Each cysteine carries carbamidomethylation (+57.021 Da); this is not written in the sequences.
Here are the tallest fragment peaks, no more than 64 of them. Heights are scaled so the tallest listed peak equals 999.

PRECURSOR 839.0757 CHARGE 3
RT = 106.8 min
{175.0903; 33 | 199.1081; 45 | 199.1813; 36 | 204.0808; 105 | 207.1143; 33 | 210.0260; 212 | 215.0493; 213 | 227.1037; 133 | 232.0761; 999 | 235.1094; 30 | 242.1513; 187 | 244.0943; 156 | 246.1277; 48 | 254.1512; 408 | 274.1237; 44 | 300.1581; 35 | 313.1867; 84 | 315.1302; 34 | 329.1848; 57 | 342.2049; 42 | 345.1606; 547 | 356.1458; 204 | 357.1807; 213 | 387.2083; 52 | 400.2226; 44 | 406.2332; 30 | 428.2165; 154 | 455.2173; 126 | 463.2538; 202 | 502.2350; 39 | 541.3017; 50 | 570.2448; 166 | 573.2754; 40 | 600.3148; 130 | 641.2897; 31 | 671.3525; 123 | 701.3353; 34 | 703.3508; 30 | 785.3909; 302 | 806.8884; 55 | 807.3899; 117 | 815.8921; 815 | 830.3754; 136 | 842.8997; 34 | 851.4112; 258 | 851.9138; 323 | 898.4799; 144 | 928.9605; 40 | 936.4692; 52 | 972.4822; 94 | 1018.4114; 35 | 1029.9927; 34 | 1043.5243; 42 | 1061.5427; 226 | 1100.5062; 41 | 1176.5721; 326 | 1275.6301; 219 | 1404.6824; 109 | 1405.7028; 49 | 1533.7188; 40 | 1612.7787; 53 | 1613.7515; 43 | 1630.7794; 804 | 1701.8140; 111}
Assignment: ACLLDAGLAPEEVDYINAHGTGTK [99%]
Modified residues: only the fixed ones
Calculated monoisotopic mass: 2514.2061 Da
Error: -0.3 ppm
Stretches of unproven order: A1-C2, L4-D5, T21-K24
Ion assignments:
y4	406.2332
y5	463.2538
y6	600.3148
y7	671.3525
y8	785.3909
y9	898.4799
y10	1061.5427
y11	1176.5721
y12	1275.6301
y13	1404.6824
y14	1533.7188
y15	1630.7794
y15++	815.8921
y16	1701.8140
y16++	851.4112
y18++	936.4692
b2	232.0761
b3	345.1606
b5	573.2754
b7	701.3353
y10-H2O	1043.5243
y15-H2O	1612.7787
y15-NH3	1613.7515
y15-H2O++	806.8884
y16-NH3++	842.8997
a2	204.0808
internal PE-CO	199.1081
internal PE	227.1037
internal AGL	242.1513
internal DAG	244.0943
internal CL-CO	246.1277
internal CL	274.1237
internal LDA	300.1581
internal AGLA	313.1867
internal LLD	342.2049
internal PEE	356.1458
internal LDAG	357.1807
internal CLL	387.2083
internal PEEV	455.2173
internal CLLD	502.2350
internal PEEVD	570.2448
y16++ iso1	851.9138

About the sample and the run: Protease used: trypsin. Spectra from Q Exactive.